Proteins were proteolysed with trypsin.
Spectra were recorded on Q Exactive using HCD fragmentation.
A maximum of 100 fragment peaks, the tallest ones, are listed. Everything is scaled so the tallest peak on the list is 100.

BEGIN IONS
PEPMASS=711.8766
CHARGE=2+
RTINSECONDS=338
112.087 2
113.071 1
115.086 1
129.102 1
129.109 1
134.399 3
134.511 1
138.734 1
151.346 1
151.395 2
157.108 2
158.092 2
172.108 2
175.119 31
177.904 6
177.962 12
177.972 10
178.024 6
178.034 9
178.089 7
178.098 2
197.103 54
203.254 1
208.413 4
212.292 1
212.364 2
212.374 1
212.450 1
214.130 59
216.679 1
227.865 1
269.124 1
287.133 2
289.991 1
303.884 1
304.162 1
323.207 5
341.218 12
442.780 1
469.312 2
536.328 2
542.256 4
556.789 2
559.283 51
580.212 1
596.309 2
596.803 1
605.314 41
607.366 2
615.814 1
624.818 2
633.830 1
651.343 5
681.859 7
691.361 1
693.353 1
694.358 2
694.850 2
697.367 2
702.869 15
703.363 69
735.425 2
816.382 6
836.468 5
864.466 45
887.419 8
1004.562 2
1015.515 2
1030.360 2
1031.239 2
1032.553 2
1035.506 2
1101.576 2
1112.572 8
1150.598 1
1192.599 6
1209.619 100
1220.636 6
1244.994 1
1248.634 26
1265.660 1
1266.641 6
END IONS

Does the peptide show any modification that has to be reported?
None to report.

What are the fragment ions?
175.119 -> y1 | 304.162 -> y2 | 559.283 -> y5 | 816.382 -> y8 | 887.419 -> y9 | 1015.515 -> y10 | 1112.572 -> y11 | 556.789 -> y11++ | 1209.619 -> y12 | 605.314 -> y12++ | 214.130 -> b2 | 536.328 -> b5 | 607.366 -> b6 | 735.425 -> b8 | 864.466 -> b9 | 1032.553 -> b11 | 1248.634 -> b13 | 624.818 -> b13++ | 157.108 -> y1-H2O | 158.092 -> y1-NH3 | 287.133 -> y2-NH3 | 542.256 -> y5-NH3 | 1192.599 -> y12-NH3 | 596.309 -> y12-H2O++ | 596.803 -> y12-NH3++ | 197.103 -> b2-NH3 | 1101.576 -> b12-H2O | 615.814 -> b13-H2O++ | 836.468 -> a9 | 1004.562 -> a11 | 1220.636 -> a13 | 702.869 -> parent-H2O++ | 703.363 -> parent-NH3++ | 323.207 -> int. PPK | 112.087 -> immonium R-NH3

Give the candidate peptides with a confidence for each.
GRPPKAGAEPASER [99%]

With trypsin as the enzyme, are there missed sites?
The missed-cleavage count is 1, with no cut after K5.